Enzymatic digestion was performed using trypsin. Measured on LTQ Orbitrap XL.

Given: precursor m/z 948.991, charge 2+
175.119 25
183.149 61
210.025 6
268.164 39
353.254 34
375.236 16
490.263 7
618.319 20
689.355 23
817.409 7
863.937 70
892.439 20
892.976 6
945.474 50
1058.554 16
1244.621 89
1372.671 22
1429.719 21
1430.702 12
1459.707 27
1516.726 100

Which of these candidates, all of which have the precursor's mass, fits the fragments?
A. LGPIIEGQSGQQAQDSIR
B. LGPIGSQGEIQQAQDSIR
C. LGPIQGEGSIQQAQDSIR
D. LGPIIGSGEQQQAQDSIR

Option B: LGPIGSQGEIQQAQDSIR. Matched fragment ions of the b and y series: 11 for A, 15 for B, 12 for C and 11 for D.

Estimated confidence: 0.99
What each peak is: 175.119 (y1), 268.164 (b3), 375.236 (y3), 490.263 (y4), 618.319 (y5), 689.355 (y6), 817.409 (y7), 863.937 (y16^2), 892.439 (y17^2), 945.474 (y8), 1058.554 (y9), 1244.621 (y11), 1372.671 (y12), 1459.707 (y13), 1516.726 (y14)